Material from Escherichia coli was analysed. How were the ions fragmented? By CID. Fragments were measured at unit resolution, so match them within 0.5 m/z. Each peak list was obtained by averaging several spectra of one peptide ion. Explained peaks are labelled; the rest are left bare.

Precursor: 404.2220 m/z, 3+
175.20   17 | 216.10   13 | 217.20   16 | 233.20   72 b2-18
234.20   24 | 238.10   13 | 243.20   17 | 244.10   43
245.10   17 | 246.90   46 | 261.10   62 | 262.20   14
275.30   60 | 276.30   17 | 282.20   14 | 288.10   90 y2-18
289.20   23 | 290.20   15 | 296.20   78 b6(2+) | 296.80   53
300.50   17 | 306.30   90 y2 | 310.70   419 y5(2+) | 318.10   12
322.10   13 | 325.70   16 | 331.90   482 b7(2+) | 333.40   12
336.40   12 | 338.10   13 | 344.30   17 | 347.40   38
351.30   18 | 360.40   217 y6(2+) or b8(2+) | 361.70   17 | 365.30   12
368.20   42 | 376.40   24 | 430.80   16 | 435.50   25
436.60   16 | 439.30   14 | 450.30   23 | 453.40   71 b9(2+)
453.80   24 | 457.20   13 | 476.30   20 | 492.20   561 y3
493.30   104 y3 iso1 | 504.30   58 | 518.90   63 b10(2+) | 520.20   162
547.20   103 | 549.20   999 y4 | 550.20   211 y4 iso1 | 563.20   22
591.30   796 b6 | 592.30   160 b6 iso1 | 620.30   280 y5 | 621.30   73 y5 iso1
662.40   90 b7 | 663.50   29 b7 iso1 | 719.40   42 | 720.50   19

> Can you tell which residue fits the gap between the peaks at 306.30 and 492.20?
Observed 185.90, residue mass 186.08, matched to tryptophan (W).

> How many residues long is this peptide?
Length: 11 residues.

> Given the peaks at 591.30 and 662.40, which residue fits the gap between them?
The spacing comes out at 71.10. That corresponds to alanine (A), residue mass 71.04.

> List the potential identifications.
HLALGVAGWMR
Certainty: near certain

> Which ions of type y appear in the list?
y2, y3, y4 and y5.

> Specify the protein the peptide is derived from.
D-mannonate oxidoreductase (uxuB, P39160), residues 398 to 408.

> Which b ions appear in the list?
b6, b7, b9 and b10.